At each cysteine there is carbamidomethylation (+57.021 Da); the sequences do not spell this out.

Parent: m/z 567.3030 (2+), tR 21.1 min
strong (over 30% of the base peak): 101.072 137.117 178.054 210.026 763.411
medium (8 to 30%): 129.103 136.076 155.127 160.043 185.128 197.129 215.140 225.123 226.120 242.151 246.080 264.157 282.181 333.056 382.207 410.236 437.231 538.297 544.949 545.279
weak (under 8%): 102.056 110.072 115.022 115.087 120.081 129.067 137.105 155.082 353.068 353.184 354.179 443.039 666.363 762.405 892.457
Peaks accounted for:
y(1) +R[+10.0083]	185.13
y(2) +P	282.18
y(3) +Q	410.24
y(4) +Q	538.30
y(5) +Q	666.36
y(6) +P	763.41
y(6)++	382.21
b(2)-H2O	225.12
b(3)-H2O	353.18
a(1)	102.06
a(2)	215.14
int QPQ	354.18
imm. Q	101.07
Call: ELQPQQQPR[+10.0083] (prob. 99%)
Elemental formula: C41[13C]6H78N12[15N]4O16
Calculated monoisotopic mass: 1132.5864 Da
Error: +4.4 ppm
Explained intensity: 46%
Cleavages seen: 6 of 8
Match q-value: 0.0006
Measured neutral mass: 1132.591 Da

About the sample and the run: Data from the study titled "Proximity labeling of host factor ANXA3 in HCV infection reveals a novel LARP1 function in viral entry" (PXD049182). Recorded for this sample: organism: Homo sapiens; hepatitis C virus; strain: Huh7.5; material: cell lysate streptavidin pull-down; extract: biotinylated proteins, streptavidin enrichment, in-gel trypsin digest. The protease used was trypsin. The mass spectrometer used was Q Exactive, with HCD as the fragmentation method.